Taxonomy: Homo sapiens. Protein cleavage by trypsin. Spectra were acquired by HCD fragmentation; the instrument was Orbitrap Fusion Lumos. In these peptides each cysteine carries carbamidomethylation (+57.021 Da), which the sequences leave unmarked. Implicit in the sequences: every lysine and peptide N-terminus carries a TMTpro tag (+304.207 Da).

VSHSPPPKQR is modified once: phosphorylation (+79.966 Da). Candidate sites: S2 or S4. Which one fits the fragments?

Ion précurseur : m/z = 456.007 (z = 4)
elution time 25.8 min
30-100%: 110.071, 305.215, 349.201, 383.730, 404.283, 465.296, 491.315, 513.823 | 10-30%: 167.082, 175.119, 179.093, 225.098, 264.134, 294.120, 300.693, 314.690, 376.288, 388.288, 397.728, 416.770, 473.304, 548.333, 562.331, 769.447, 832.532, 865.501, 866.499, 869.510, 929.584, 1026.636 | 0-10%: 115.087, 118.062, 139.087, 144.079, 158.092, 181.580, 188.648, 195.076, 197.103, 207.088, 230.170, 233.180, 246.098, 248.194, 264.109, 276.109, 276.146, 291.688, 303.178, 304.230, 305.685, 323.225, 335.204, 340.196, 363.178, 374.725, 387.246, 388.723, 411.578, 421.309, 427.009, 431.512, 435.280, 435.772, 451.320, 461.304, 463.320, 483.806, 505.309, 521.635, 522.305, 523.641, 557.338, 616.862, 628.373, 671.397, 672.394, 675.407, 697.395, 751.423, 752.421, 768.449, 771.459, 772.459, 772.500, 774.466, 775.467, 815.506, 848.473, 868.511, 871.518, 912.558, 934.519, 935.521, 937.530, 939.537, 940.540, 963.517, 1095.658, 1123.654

Site: S4. Peptide: VSHS[Phospho]PPPKQR. Putting the modification on S4 matches b3^2 at 314.690, b2 at 491.315 and b3 at 628.373; putting it on S2 does not.

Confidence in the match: high, 99%
Labelled peaks:
175.119 y1
303.178 y2
832.532 y4
416.770 y4^2
929.584 y5
465.296 y5^2
1026.636 y6
513.823 y6^2
404.283 b1
491.315 b2
628.373 b3
314.690 b3^2
158.092 y1-NH3
815.506 y4-NH3
912.558 y5-NH3
505.309 y6-NH3^2
1095.658 y7-H3PO4
548.333 y7-H3PO4^2
616.862 y8-H3PO4^2
473.304 b2-H2O
305.685 b3-H2O^2
697.395 b4-H3PO4
349.201 b4-H3PO4^2
397.728 b5-H3PO4^2
376.288 a1
463.320 a2
431.512 p-H3PO4^4
197.103 int. SH-CO
207.088 int. SH-H2O
225.098 int. SH
110.071 H immonium
305.215 tag ion